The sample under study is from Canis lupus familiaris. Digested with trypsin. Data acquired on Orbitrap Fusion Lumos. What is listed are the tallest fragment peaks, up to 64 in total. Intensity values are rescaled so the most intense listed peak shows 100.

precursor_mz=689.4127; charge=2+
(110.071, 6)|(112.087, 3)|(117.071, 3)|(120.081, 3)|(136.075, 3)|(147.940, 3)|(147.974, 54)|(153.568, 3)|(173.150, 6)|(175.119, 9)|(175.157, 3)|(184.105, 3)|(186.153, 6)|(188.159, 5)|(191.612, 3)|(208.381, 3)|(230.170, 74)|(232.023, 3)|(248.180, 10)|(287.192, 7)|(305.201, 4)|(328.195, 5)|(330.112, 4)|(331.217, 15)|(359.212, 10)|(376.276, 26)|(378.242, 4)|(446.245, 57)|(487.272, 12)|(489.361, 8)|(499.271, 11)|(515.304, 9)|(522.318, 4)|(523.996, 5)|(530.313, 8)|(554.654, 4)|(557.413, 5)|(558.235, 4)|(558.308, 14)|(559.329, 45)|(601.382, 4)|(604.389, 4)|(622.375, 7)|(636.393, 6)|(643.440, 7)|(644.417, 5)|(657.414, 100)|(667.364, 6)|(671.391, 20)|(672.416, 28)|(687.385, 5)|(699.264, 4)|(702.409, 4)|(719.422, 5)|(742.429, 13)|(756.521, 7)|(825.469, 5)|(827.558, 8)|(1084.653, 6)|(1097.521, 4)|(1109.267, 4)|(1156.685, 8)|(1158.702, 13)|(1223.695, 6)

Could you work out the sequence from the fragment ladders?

Precursor (2+) at m/z 689.4127: neutral mass 1376.811 Da.

From a start of water plus a proton (19.018), the y ions read from the C-terminal end:
y1 376.276: +357.258 = K(+229.16)
y2 489.361: +113.085 = L/I
y3 636.393: +147.032 = M(+15.99)
Last y ion to MH+: 741.43 = a stretch of undetermined residues

b series, N-terminal residue first, counted from a proton (1.007):
b1 359.212: +358.205 = E with the terminal +229.16
b2 487.272: +128.060 = Q
b3 558.308: +71.036 = A
b4 671.391: +113.083 = L/I
b5 742.429: +71.038 = A
From the last b ion to the whole peptide (MH+, less water): 617.38 = a stretch of undetermined residues

The peptide that matches is (tmt)-EQAIAM(ox)LK(tmt), with a calculated mass of 1376.810 Da. Caveat: nothing in these steps tells L from I.

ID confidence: very high
Fragment matches:
657.414: parent-CH4SO++
230.170: intact tag
376.276: y1+
671.391: b4+
331.217: a1+
558.308: b3+
742.429: b5+
487.272: b2+
359.212: b1+
827.558: y6-CH4SO+
489.361: y2+
530.313: a3+
756.521: y5-CH4SO+
636.393: y3+
825.469: b6-CH4SO+